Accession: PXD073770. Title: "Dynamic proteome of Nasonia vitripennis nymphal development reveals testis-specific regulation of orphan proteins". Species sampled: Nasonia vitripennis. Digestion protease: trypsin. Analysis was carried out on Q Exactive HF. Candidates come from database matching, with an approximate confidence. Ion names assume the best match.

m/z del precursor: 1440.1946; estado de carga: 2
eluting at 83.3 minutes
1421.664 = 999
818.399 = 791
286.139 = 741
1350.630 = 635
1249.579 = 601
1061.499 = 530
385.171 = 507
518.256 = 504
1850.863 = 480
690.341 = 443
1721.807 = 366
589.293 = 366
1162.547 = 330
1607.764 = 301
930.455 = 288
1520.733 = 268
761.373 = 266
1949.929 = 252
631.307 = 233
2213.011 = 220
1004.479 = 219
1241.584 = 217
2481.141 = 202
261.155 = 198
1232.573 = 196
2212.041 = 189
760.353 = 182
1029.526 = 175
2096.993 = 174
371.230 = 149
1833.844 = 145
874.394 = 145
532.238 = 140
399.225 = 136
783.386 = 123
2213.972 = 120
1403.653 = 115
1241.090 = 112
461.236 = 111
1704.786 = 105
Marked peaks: 261.16 = y2, 461.24 = y4, 518.26 = y5, 589.29 = y6, 690.34 = y7, 761.37 = y8, 818.40 = y9, 1004.48 = y10, 1061.50 = y11, 1162.55 = y12, 1249.58 = y13, 1350.63 = y14, 1421.66 = y15, 1520.73 = y16, 1607.76 = y17, 1721.81 = y18, 1850.86 = y19, 1949.93 = y20, 2096.99 = y21, 2481.14 = y25, 1241.09 = y25++, 286.14 = b3, 399.23 = b4, 783.39 = b8, 930.46 = b9, 1029.53 = b10, 1403.65 = y15-H2O, 1704.79 = y18-NH3, 371.23 = a4, 385.17 = PTAD internal, 532.24 = PTADF internal, 631.31 = PTADFV internal, 1241.58 = y25++ isotope
Top hit: AVDLPTADFVENSVATSTGWGATAGAENK
Estimated confidence: confident, 99%
Modified residues: none
Share of listed intensity explained: 90%
Bond coverage: 21 of 28
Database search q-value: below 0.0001
Source protein: Peptidase S1 domain-containing protein (100114610, A0A7M7IQW6)
Stretches of unproven order: A1-D3, P5-D8, A26-E27, N28-K29